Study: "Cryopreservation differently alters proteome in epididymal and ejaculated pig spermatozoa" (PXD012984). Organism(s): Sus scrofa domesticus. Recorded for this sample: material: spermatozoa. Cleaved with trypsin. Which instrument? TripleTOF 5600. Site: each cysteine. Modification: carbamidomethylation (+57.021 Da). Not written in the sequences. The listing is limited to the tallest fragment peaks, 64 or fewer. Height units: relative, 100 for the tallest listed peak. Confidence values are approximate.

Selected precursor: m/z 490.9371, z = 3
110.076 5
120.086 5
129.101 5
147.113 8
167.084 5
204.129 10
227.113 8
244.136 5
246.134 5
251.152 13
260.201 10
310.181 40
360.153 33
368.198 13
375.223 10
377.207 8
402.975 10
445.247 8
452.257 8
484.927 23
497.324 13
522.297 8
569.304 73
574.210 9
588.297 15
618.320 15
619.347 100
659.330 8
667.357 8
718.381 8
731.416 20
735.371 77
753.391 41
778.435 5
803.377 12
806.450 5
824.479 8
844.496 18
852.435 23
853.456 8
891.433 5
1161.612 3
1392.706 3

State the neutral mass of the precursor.
1469.789 Da = 3 × (m/z − 1.00728).

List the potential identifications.
SRPIDPSVPFDLK [99%]

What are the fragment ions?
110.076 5 unknown
120.086 5 unknown
129.101 5 y_1-H2O
147.113 8 y_1
167.084 5 unknown
204.129 10 unknown
227.113 8 b_2-NH3
244.136 5 b_2
246.134 5 unknown
251.152 13 unknown
260.201 10 y_2
310.181 40 y_5²⁺
360.153 33 int. PFD
368.198 13 b_7-H2O²⁺
375.223 10 y_3
377.207 8 unknown
402.975 10 unknown
445.247 8 unknown
452.257 8 unknown
484.927 23 precursor-H2O³⁺
497.324 13 unknown
522.297 8 y_4
569.304 73 b_5
574.210 9 unknown
588.297 15 unknown
618.320 15 unknown
619.347 100 y_5
659.330 8 unknown
667.357 8 unknown
718.381 8 unknown
731.416 20 unknown
735.371 77 b_7-H2O
753.391 41 b_7
778.435 5 unknown
803.377 12 unknown
806.450 5 unknown
824.479 8 unknown
844.496 18 unknown
852.435 23 unknown
853.456 8 unknown
891.433 5 unknown
1161.612 3 unknown
1392.706 3 unknown

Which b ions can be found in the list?
b2, b5 and b7.

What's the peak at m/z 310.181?
The ion y_5²⁺ accounts for m/z 310.181: the last 5 residues (PFDLK), charge 2+.

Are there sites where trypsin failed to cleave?
The peptide contains none.

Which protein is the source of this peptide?
NADPH:adrenodoxin oxidoreductase, mitochondrial (A0A480WGW2), residues 366 to 378; number of other genes with the same peptide: 9.